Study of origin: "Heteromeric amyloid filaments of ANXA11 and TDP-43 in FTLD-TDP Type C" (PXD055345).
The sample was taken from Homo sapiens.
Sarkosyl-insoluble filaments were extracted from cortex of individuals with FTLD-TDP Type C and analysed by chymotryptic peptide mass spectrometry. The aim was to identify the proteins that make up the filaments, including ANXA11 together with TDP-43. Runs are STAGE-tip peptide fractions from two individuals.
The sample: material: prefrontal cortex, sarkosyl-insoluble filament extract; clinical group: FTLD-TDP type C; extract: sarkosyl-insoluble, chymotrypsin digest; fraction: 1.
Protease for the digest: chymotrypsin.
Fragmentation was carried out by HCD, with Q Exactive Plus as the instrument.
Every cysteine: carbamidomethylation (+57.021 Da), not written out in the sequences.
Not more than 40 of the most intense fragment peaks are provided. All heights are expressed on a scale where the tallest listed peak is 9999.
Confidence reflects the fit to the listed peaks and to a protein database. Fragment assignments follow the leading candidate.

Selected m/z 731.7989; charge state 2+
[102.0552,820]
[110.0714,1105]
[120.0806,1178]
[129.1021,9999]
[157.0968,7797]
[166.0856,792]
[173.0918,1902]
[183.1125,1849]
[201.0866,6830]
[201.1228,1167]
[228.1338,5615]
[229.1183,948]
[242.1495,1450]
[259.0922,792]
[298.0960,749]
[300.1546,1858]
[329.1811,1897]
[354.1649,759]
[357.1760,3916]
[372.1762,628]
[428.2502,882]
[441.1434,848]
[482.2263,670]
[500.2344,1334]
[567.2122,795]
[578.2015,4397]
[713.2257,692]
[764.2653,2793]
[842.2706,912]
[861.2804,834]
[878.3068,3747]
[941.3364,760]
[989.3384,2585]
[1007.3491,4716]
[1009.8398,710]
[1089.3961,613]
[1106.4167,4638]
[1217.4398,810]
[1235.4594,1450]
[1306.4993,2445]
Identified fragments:
| m/z | ion |
|---|---|
| 102.0552 | imm. E |
| 110.0714 | imm. H |
| 120.0806 | imm. F |
| 129.1021 | a2 |
| 157.0968 | b2 |
| 166.0856 | y1 |
| 173.0918 | int(AE-CO) |
| 201.0866 | int(AE) |
| 201.1228 | int(EV-CO) |
| 228.1338 | b3 |
| 229.1183 | int(EV) |
| 298.0960 | int(HC) |
| 300.1546 | int(VAE) |
| 329.1811 | a4 |
| 357.1760 | b4 |
| 441.1434 | y3 |
| 578.2015 | y4 |
| 764.2653 | y6 |
| 861.2804 | y7-NH3 |
| 878.3068 | y7 |
| 989.3384 | y8-H2O |
| 1007.3491 | y8 |
| 1089.3961 | y9-NH3 |
| 1106.4167 | y9 |
| 1217.4398 | y10-H2O |
| 1235.4594 | y10 |
| 1306.4993 | y11 |
What it could be:
1) GVAEVENGEHCDF (confidence 99%)
PTMs: only the fixed ones
Formula: C60H87N17O24S
Calculated mass: 1461.5831 Da
Precursor error: +0.1 ppm
Intensity explained: 86%
Bond coverage: 9 of 12
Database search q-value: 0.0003
Precursor neutral mass: 1461.583 Da
Order not fixed by the main ion series: G1-V2, G8-E9, C11-D12